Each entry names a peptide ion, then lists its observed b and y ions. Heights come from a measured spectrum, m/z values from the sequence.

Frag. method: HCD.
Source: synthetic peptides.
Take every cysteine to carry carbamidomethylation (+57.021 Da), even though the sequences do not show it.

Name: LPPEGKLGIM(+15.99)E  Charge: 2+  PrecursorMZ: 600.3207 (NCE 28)
211.144 230 b2
295.096 20 y2
495.252 170 y9(2+)
543.779 999 y10(2+)
763.402 30 y7
892.444 20 y8
989.497 370 y9

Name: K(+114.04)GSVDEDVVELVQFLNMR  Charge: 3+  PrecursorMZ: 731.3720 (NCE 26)
175.119 110 y1
306.159 140 y2
420.202 430 y3
522.254 190 b9(2+)
533.286 400 y4
586.775 619 b10(2+)
643.317 500 b11(2+)
674.376 90 y11(2+)
680.355 609 y5
692.851 150 b12(2+)
731.890 639 y12(2+)
808.413 999 y6
845.364 190 b7
907.482 549 y7
944.432 350 b8
1020.566 200 y8
1043.500 220 b9
1149.609 270 y9
1172.543 350 b10
1285.627 150 b11

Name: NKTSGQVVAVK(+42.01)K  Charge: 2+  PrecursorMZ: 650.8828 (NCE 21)
147.113 120 y1
243.145 519 b2
317.218 350 y2
344.193 180 b3
416.287 90 y3
431.225 40 b4
487.324 260 y4
577.830 130 b11(2+)
586.392 160 y5
593.861 180 y11(2+)
616.305 50 b6
685.461 110 y6
715.373 90 b7
814.442 160 b8
870.541 140 y8
885.479 50 b9
957.573 430 y9
984.547 250 b10
1058.620 999 y10
1154.653 130 b11

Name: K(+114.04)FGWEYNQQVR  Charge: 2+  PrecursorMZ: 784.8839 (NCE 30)
175.119 90 y1
274.187 50 y2
390.214 200 b2
402.246 60 y3
447.235 110 b3
530.305 70 y4
633.314 80 b4
644.347 150 y5
762.357 60 b5
807.411 310 y6
925.420 30 b6
936.453 400 y7
1039.463 10 b7
1122.533 200 y8
1167.522 10 b8
1179.554 999 y9
1295.580 10 b9
1326.623 240 y10
1394.649 10 b10

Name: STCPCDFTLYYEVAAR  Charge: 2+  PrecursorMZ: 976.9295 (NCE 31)
175.119 220 y1
317.193 130 y3
349.118 70 b3
416.262 200 y4
545.304 160 y5
708.367 390 y6
802.874 410 y13(2+)
871.431 639 y7
882.890 110 y14(2+)
984.515 410 y8
1085.563 719 y9
1232.631 500 y10
1347.658 460 y11
1507.689 280 y12
1604.741 999 y13

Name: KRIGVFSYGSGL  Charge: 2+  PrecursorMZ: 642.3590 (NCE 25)
132.102 140 y1
189.123 380 y2
276.155 210 y3
285.203 90 b2
333.177 220 y4
476.274 130 b8(2+)
496.240 200 y5
504.785 180 b9(2+)
548.301 999 b10(2+)
576.812 779 b11(2+)
583.272 110 y6
701.446 330 b6
730.341 140 y7
788.478 220 b7
951.541 539 b8
999.515 80 y10
1008.562 310 b9
1095.595 170 b10
1152.616 110 b11
1155.616 90 y11

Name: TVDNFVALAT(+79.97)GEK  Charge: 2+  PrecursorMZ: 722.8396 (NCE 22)
147.113 80 y1
201.123 529 b2
276.155 40 y2
316.150 120 b3
333.177 120 y3
430.193 120 b4
514.191 180 y4
577.262 350 b5
585.228 270 y5
622.782 110 y11(2+)
676.330 200 b6
698.312 320 y6
769.349 999 y7
860.451 80 b8
868.418 809 y8
1015.486 250 y9
1129.529 220 y10
1244.556 959 y11

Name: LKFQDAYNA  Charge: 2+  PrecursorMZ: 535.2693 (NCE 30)
204.098 999 y2
242.186 529 b2
316.674 80 b5(2+)
352.192 80 b6(2+)
367.161 100 y3
389.255 140 b3
433.724 90 b7(2+)
517.313 160 b4
632.340 350 b5
703.377 859 b6
866.441 799 b7
980.484 200 b8